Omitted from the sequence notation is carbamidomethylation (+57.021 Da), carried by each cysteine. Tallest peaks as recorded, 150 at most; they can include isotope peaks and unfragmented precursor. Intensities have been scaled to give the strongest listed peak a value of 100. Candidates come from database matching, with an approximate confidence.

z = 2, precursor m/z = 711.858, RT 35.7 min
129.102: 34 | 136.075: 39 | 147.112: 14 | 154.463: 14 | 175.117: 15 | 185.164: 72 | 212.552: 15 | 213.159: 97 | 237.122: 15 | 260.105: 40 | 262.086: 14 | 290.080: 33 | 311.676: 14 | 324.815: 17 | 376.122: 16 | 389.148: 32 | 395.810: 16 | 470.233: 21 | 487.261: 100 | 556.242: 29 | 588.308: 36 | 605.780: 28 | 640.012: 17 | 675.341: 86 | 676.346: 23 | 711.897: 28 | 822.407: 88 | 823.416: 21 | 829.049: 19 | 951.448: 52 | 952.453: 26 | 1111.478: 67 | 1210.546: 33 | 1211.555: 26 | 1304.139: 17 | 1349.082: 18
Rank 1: LVVCEFSTPTNR - 0.99
Modified residues: only the fixed ones | Share of listed intensity explained: 76% | Bond coverage: 8 of 11 | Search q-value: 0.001 | Species: Mycolicibacterium smegmatis | Measured neutral mass: 1421.701 Da | Order not fixed by the main ion series: L1-V2, P9-N11
Peak labels: 175.117 y1 | 487.261 y4 | 588.308 y5 | 675.341 y6 | 822.407 y7 | 951.448 y8 | 1111.478 y9 | 556.242 y9²⁺ | 1210.546 y10 | 605.780 y10²⁺ | 213.159 b2 | 470.233 y4-NH3 | 185.164 a2 | 260.105 internal-VC | 262.086 internal-CE-CO | 290.080 internal-CE | 389.148 internal-VCE | 676.346 y6 iso1 | 823.416 y7 iso1 | 952.453 y8 iso1 | 1211.555 y10 iso1

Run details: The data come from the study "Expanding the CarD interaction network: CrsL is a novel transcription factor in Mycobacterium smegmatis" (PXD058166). Organism of origin: Mycolicibacterium smegmatis. Conditions of this sample: material: cells; genotype: CarD-FLAG; treatment: anhydrotetracycline induction; dose: 1 ng/mL anhydrotetracycline; time: exponential phase (6 h); medium: Middlebrook 7H9 with 0.2% glycerol and 0.05% Tween 80; extract: anti-FLAG immunoprecipitation eluate. Digestion was done with trypsin. Which instrument and fragmentation? Orbitrap Fusion Lumos and HCD.